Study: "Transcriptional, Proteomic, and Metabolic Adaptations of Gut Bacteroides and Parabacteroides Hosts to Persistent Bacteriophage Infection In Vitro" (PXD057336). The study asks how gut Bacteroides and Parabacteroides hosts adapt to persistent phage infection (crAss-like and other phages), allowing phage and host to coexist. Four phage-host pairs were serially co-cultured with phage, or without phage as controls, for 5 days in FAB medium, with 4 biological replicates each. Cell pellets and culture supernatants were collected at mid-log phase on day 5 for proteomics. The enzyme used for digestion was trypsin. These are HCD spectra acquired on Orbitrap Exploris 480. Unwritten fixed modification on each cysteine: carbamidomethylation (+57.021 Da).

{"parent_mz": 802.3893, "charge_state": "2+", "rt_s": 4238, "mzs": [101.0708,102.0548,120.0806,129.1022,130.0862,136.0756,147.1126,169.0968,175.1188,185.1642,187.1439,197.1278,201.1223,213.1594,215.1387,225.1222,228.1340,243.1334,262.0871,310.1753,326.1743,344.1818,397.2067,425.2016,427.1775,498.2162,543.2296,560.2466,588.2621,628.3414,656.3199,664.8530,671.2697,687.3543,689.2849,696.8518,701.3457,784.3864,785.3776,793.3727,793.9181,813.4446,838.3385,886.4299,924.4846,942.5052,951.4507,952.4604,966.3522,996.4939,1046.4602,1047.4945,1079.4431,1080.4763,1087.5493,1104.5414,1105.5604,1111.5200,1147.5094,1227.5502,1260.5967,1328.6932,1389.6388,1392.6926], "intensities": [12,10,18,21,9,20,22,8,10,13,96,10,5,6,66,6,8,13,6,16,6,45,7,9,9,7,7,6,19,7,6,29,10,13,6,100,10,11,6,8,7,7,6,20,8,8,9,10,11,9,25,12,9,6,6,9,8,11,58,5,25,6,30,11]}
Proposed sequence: TIEITCGQIYDYK, very high, 99%
Theoretical neutral mass: 1602.7600 Da; Precursor error: +2.5 ppm; Bonds covered: 10 of 12; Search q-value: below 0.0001; Order taken from the database: T1-I2, G7-Q8
Fragment matches: 101.0708 is immonium Q | 102.0548 is immonium E | 129.1022 is y1-H2O | 130.0862 is y1-NH3 | 136.0756 is immonium Y | 147.1126 is y1 | 187.1439 is a2 | 197.1278 is b2-H2O | 215.1387 is b2 | 225.1222 is int(IE-H2O) | 243.1334 is int(IE) | 262.0871 is int(TC) | 310.1753 is y2 | 326.1743 is b3-H2O | 344.1818 is b3 | 425.2016 is y3 | 588.2621 is y4 | 701.3457 is y5 | 793.3727 is precursor-H2O++ | 886.4299 is y7 | 1046.4602 is y8 | 1147.5094 is y9 | 1260.5967 is y10 | 1389.6388 is y11